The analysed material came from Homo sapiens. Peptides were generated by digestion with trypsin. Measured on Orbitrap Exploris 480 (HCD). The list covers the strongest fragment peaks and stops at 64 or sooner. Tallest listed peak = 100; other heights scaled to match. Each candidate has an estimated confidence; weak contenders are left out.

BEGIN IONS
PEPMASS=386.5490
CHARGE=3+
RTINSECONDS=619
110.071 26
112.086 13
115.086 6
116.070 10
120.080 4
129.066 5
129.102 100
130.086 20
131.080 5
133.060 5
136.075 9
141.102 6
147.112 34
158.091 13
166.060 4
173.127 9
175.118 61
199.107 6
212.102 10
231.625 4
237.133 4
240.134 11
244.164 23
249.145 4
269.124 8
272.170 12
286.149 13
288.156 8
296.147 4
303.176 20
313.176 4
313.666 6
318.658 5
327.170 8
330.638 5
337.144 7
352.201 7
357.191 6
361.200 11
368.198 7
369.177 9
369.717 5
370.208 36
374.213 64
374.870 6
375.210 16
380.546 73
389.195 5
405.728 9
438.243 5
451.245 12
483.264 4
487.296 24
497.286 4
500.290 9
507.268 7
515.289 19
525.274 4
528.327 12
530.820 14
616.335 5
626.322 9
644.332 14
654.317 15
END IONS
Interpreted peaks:
380.546 → prec-H2O+++
374.213 → y3+
175.118 → y1+
487.296 → y4+
303.176 → y2+
515.289 → y8++
654.317 → b5-NH3+
158.091 → y1-NH3+
286.149 → y2-NH3+
112.086 → imm(R-NH3)
451.245 → y7++
240.134 → b2-NH3+
327.170 → b5-H2O++
357.191 → y3-NH3+
616.335 → y5+
120.080 → b2-H2O++
525.274 → b4-NH3+
483.264 → b8-H2O++
Proposed sequence: QKREELAQR (prob. 0.99)
Chemical formula: C47H84N18O16; Cleavages seen: 7 of 8; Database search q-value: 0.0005; Protein: Ensconsin (MAP7, Q14244); Location: 510-518; Organism: Homo sapiens; Precursor neutral mass: 1156.625 Da